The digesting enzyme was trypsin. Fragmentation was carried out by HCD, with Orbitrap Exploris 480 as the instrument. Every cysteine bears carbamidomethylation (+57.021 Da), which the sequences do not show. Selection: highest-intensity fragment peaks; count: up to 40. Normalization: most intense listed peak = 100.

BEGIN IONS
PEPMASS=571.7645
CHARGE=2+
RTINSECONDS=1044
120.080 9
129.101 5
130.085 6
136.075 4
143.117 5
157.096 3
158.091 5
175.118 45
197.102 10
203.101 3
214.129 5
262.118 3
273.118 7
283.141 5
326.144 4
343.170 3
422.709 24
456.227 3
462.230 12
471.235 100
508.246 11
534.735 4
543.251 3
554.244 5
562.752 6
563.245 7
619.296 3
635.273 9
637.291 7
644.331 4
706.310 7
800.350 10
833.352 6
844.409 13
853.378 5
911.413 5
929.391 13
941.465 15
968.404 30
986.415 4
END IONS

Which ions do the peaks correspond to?
y1 (175.118), b8 (968.404), y7 (929.391), y4 (508.246), b2-NH3 (197.102), y6 (800.350), imm(F) (120.080), b5 (635.273), y5 (637.291), b6 (706.310), prec-NH3++ (563.245), y2-NH3 (273.118), prec-H2O++ (562.752), b7 (853.378), y1-NH3 (158.091), b2 (214.129), y8-NH3++ (534.735), imm(Y) (136.075), b3-NH3 (326.144), b3 (343.170), y8++ (543.251)

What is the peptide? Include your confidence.
GREYEAFDR (confident, 99%)

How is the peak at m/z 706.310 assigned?
m/z 706.310, ion b6, the first 6 residues (GREYEA), charge 1+.

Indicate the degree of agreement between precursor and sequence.
The computed m/z is 571.7649; the error is therefore -0.7 ppm.

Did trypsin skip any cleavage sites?
1, C-terminal to R2.